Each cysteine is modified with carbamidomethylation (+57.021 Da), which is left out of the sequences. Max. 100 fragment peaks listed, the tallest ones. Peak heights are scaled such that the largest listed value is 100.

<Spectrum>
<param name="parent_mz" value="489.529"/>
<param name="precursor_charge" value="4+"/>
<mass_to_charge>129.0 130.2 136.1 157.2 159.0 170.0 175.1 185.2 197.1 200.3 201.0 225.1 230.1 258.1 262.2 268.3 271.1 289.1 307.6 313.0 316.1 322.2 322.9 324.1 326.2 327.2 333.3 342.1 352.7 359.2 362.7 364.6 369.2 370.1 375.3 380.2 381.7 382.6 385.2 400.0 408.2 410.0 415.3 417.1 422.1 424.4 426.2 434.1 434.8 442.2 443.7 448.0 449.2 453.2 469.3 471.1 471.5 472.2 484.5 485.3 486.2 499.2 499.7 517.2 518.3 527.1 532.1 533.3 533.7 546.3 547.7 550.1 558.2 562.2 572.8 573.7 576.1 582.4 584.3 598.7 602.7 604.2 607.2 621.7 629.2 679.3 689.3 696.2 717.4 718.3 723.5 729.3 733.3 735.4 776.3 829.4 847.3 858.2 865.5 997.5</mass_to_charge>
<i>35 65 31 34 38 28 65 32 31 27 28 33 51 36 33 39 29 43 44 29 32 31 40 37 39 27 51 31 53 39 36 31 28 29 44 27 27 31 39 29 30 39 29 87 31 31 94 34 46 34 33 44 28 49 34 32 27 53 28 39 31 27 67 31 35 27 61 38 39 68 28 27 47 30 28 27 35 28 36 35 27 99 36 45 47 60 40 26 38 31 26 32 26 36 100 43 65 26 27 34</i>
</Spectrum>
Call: KIIHFTQELQITQLDK
Confidence in the match: good
Mods: none | Molecular formula: C89H147N23O26 | Monoisotopic mass: 1954.0888 Da | Matched intensity: 8% | Backbone bonds with an ion: 5 of 15 | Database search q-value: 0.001
Explained peaks: 262.2 (y(2)) | 375.3 (y(3)) | 499.2 (b(8)++) | 604.2 (y(5)) | 717.4 (y(6)) | 723.5 (b(6)-NH3 or y(12)-H2O++) | 997.5 (b(8))

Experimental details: Taxon: Trichodesmium erythraeum IMS101. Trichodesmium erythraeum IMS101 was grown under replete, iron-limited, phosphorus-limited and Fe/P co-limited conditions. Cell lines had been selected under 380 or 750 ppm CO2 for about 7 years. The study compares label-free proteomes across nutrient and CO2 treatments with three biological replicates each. Recorded for this sample: strain: IMS101. Digestion: trypsin. The mass spectrometer was Orbitrap Fusion. Fragment masses are of low resolution, good to about 0.5 m/z.